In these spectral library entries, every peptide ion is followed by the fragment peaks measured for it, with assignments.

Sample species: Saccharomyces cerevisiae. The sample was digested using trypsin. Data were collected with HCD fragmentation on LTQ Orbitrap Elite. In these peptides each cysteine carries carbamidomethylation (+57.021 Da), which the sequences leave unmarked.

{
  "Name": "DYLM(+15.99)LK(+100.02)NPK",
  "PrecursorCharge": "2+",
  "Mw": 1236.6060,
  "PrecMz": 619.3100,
  "msms": {"126.109": 33,"127.250": 38,"133.055": 36,"193.320": 34,"198.218": 35,"217.133": 64,"244.165": [87, "y2"],"245.128": 204,"251.103": [288, "a2"],"274.809": 36,"279.096": [231, "b2"],"294.765": 40,"296.990": 36,"326.002": 36,"346.176": 104,"358.210": [119, "y3"],"392.182": [93, "b3"],"411.282": 39,"417.214": 146,"429.253": 40,"435.224": 999,"473.294": 39,"480.263": [163, "y7²⁺"],"506.265": 41,"515.316": 39,"530.300": 41,"539.216": [44, "b4"],"586.323": [106, "y4"],"587.316": 90,"624.416": 43,"699.405": [202, "y5"],"782.449": 56,"811.927": 41,"846.445": [210, "y6"],"959.523": [202, "y7"],"1130.796": 43}
}
Estimated confidence: fairly high

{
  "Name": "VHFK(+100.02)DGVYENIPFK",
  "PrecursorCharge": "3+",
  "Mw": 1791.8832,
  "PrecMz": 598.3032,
  "msms": {"129.103": [48, "y1-H2O"],"136.076": [362, "imm. Y"],"147.113": [37, "y1"],"184.098": 30,"185.165": 28,"213.161": 40,"217.134": [29, "internal PF-CO"],"226.119": 33,"237.135": [51, "b2"],"244.130": 22,"245.130": [45, "internal PF"],"265.119": [95, "internal YE-CO"],"285.136": [40, "internal HF"],"293.114": [123, "internal YE"],"294.182": [64, "y2"],"299.080": 26,"355.170": [46, "b5-H2O²⁺"],"364.174": [30, "b5²⁺"],"383.680": [80, "b6-H2O²⁺"],"384.204": [43, "b3"],"391.234": [585, "y3"],"392.686": [196, "b6²⁺"],"407.156": [82, "internal YEN"],"410.211": 112,"419.217": 235,"428.222": 207,"433.218": [38, "b7-H2O²⁺"],"442.221": [32, "b7²⁺"],"446.736": [30, "y7-H2O²⁺"],"455.738": [300, "y7²⁺"],"492.250": 32,"504.322": [68, "y4"],"520.246": 41,"541.814": 83,"594.308": [57, "b4-H2O"],"612.317": [69, "b4"],"618.362": [239, "y5"],"645.303": 31,"684.345": 22,"709.337": [38, "b5-H2O"],"713.303": 41,"727.343": [97, "b5"],"729.394": [90, "y6-H2O"],"730.386": 28,"747.404": [509, "y6"],"756.374": [46, "a6"],"766.354": [55, "b6-H2O"],"784.363": [676, "b6"],"855.438": [125, "a7"],"865.418": [105, "b7-H2O"],"883.432": [671, "b7"],"892.474": 44,"893.460": 41,"910.467": [999, "y7"],"980.537": 50,"981.531": 84,"982.561": 45,"1028.494": [32, "b8-H2O"],"1046.491": [111, "b8"],"1175.557": 49,"1289.573": [78, "b10"],"1290.615": 23,"1390.712": 22,"1485.367": 34}
}
Estimated confidence: fairly high